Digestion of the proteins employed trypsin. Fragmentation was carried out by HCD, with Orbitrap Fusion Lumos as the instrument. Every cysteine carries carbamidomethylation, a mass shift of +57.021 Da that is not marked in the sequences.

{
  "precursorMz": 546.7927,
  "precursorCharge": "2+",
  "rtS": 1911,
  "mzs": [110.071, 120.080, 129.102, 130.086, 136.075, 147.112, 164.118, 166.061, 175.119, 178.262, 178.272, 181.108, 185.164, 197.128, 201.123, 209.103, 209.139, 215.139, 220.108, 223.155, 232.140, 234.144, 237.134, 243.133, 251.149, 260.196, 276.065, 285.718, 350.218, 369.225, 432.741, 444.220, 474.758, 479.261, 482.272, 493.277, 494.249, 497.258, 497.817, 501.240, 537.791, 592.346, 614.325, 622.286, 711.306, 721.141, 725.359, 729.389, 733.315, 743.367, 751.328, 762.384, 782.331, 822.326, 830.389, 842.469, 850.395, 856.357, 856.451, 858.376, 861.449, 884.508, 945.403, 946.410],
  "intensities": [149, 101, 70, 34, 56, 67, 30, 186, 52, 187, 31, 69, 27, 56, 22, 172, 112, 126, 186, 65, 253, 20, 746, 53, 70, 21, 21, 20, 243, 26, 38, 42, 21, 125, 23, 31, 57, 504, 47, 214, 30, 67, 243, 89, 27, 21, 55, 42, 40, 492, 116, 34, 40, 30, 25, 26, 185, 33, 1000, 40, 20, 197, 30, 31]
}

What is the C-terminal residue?
Arginine [R].

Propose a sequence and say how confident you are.
VHIEIGPDGR
Probability correct: 99%

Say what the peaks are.
110.071 is immonium H, 175.119 is y1, 209.139 is a2, 215.139 is internal IE-CO, 223.155 is internal HI-CO, 232.140 is y2, 237.134 is b2, 243.133 is internal IE, 251.149 is internal HI, 350.218 is b3, 444.220 is y4, 479.261 is b4, 493.277 is internal HIEI, 497.258 is y9^2, 501.240 is y5, 537.791 is parent-H2O^2, 592.346 is b5, 614.325 is y6, 725.359 is y7-H2O, 743.367 is y7, 856.451 is y8, 861.449 is b8

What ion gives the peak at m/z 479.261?
m/z 479.261 is identified as b4, representing the first 4 residues (VHIE), charge 1+.

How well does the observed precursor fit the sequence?
Computed m/z 546.7935, giving -1.4 ppm error.

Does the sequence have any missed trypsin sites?
No missed cleavages.